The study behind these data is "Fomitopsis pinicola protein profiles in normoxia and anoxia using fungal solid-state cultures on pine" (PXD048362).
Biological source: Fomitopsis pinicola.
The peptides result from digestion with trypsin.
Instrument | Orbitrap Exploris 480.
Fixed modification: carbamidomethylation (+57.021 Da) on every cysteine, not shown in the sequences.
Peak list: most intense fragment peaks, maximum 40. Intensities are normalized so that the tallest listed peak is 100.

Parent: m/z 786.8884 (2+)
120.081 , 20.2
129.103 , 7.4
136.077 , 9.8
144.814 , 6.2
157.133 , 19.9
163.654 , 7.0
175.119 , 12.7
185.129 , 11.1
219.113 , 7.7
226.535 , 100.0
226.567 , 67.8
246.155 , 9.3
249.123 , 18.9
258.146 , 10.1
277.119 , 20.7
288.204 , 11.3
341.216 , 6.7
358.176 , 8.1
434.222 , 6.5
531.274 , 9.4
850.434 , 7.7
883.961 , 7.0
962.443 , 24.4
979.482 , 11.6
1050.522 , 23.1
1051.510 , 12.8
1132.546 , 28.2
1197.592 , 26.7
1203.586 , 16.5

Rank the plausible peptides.
EFVFAEYQIAEAR - almost certain

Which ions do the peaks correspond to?
120.081	imm. F
136.077	imm. Y
175.119	y1
246.155	y2
249.123	a2
277.119	b2
358.176	b3-H2O
850.434	y7
979.482	y8
1050.522	y9
1197.592	y10
Likely also present: VGTLAGISDDIEDLR (2+), giving b3 258.146, y2 288.204, y8 962.443, y10 1132.546, y11 1203.586